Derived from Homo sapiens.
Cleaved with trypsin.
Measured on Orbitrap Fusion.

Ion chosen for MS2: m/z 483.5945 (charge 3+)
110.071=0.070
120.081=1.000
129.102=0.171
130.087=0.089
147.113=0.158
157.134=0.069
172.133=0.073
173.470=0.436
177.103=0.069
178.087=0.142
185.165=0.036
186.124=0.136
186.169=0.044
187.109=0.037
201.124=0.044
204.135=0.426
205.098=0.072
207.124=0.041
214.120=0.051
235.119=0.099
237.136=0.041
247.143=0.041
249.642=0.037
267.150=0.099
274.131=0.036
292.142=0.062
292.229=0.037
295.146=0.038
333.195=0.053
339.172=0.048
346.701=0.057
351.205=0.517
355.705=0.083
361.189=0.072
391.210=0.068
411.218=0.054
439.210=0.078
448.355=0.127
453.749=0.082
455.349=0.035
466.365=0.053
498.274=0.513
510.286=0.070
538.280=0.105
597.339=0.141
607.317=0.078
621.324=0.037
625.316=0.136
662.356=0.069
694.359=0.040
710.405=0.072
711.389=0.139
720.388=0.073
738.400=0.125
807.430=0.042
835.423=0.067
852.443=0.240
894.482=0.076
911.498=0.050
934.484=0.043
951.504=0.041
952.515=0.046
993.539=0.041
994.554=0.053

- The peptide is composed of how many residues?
  Peptide length = 13 residues.

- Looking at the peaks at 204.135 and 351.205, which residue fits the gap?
  The observed gap, 147.070, agrees with the residue mass of phenylalanine (F), 147.068.

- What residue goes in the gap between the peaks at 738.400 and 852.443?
  Delta = 114.043; match: asparagine (N) (residue mass 114.043).

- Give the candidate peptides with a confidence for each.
  FGPHVSLNVFFGK [high, 99%]

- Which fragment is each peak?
  110.071 H immonium | 120.081 F immonium | 129.102 y1-H2O | 130.087 y1-NH3 | 147.113 y1 | 177.103 a2 | 186.124 y2-H2O | 187.109 y2-NH3 | 201.124 internal SL | 204.135 y2 | 205.098 b2 | 207.124 internal PH-CO | 214.120 internal NV | 235.119 internal PH | 237.136 internal HV | 247.143 internal VF | 249.642 y4++ | 267.150 internal FF-CO | 292.142 internal GPH | 295.146 internal FF | 333.195 y3-H2O | 351.205 y3 | 361.189 internal NVF | 391.210 internal GPHV | 411.218 a4 | 439.210 b4 | 498.274 y4 | 510.286 a5 | 538.280 b5 | 597.339 y5 | 625.316 b6 | 694.359 y6-NH3 | 710.405 a7 | 711.389 y6 | 720.388 b7-H2O | 738.400 b7 | 807.430 y7-NH3 | 835.423 b8-NH3 | 852.443 b8 | 894.482 y8-NH3 | 911.498 y8 | 934.484 b9-NH3 | 951.504 b9 | 952.515 b9 isotope | 993.539 y9-NH3

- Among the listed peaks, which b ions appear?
  b2, b4, b5, b6, b7, b8 and b9.

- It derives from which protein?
  Cell surface hyaluronidase CEMIP2 (CEMIP2, Q9UHN6), residues 920 to 932.

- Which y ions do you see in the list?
  y1, y2, y3, y4, y5, y6 and y8.

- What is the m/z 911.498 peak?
  The ion y8 gives the peak at m/z 911.498; it corresponds to the last 8 residues (SLNVFFGK), charge 1+.